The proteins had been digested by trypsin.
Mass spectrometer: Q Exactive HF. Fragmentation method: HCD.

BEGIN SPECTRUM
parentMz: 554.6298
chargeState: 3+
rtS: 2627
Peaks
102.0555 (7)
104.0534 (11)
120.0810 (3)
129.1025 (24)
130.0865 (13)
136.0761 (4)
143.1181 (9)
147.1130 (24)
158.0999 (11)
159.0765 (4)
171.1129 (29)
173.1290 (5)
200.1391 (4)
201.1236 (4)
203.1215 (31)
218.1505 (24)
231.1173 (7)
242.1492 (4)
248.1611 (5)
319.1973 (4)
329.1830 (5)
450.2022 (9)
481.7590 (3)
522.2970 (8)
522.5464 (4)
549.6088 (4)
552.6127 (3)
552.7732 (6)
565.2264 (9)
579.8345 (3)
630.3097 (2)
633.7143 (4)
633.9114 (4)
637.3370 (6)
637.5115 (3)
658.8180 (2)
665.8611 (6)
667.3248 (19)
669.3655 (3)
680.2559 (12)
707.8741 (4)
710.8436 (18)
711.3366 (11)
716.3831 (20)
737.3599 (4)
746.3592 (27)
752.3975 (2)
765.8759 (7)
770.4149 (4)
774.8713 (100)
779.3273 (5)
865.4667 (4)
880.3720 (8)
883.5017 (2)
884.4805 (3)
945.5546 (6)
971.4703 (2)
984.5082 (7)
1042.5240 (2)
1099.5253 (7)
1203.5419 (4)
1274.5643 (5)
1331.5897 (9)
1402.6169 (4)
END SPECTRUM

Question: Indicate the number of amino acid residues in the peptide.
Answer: Peptide length = 16 residues.

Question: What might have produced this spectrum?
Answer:
1. MVTGDNVNTARAIATK (confidence 99%)

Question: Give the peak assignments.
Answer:
104.0534: immonium M
129.1025: y1-H2O
130.0865: y1-NH3
147.1130: y1
203.1215: a2
231.1173: b2
248.1611: y2
319.1973: y3
579.8345: y11++
637.3370: y12++
665.8611: y13++
707.8741: y14-NH3++
716.3831: y14++
945.5546: y9

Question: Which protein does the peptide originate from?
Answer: Plasma membrane calcium-transporting ATPase 4 (Atp2b4, Q6Q477), residues 695 to 710.

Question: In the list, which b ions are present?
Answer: b2.